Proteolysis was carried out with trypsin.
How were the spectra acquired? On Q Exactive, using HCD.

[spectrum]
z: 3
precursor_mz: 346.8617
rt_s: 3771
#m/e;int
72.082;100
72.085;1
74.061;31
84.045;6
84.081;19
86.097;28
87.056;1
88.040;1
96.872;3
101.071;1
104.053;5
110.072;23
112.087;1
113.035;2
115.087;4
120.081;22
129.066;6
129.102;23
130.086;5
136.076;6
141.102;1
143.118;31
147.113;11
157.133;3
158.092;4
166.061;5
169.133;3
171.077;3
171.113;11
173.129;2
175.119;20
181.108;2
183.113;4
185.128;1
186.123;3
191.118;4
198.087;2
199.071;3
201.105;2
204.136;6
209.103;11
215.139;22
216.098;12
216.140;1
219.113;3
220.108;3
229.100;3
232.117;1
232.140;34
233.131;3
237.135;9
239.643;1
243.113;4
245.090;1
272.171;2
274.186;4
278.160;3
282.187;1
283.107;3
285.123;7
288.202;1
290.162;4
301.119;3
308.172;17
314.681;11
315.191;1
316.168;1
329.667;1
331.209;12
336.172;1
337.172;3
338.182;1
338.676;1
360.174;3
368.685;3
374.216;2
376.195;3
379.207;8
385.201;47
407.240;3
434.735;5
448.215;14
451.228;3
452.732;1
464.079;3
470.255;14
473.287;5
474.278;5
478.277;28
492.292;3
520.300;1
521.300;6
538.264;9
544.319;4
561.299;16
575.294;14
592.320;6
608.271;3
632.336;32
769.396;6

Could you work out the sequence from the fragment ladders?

Precursor m/z 346.8617, charge 3+, neutral mass 1037.563 Da.

The y-ion series, read from the C-terminus, with a start of 19.018 (water plus a proton):
y1 175.119: +156.101 = R
y2 232.140: +57.021 = G
y4 448.215: +216.075 = maybe D + T, or E + S; order not shown
y5 561.299: +113.084 = L/I
y6 632.336: +71.037 = A
y7 769.396: +137.060 = H
Last y ion to whole peptide (MH+): 269.17 = maybe L/I + R; order not shown

b series, N-terminal end first, starting from the mass of a proton (1.007):
b2 171.113: +170.106 = maybe A + V, or G + L/I; order not shown
b4 407.240: +236.127 = maybe H + V; order not shown
b5 478.277: +71.037 = A

Between the cleavages of b 171.113 and y 769.396, by the precursor mass: 99.07 = V

Result: [170.106]VHAL[216.075]GR, incomplete where a mass is shown. Mass does not tell L from I, so L stands for either.

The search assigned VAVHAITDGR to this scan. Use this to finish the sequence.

VA accounts for the 170.106 gap (calc. 170.106).
TD accounts for the 216.075 gap (calc. 216.075).
The peptide's calculated mass is 1037.562 Da.

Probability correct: 99%
Marked peaks: 72.082 -> Imm-V | 74.061 -> Imm-T | 86.097 -> Imm-L/I | 88.040 -> Imm-D | 110.072 -> Imm-H | 112.087 -> Imm-R-NH3 | 143.118 -> a2+ | 157.133 -> internal AI-CO | 158.092 -> y1-NH3+ | 171.113 -> b2+ | 175.119 -> y1+ | 181.108 -> internal HA-CO | 185.128 -> internal AI | 209.103 -> internal HA | 215.139 -> internal IT | 216.098 -> y4-NH3++ | 216.140 -> internal IT isotope | 232.140 -> y2+ | 237.135 -> internal VH | 239.643 -> b5++ | 290.162 -> y8+++ | 308.172 -> internal AVH | 376.195 -> y7-H2O++ | 379.207 -> internal AVHA | 385.201 -> y7++ | 407.240 -> b4+ | 434.735 -> y8++ | 448.215 -> y4+ | 470.255 -> y9++ | 478.277 -> b5+ | 561.299 -> y5+ | 632.336 -> y6+ | 769.396 -> y7+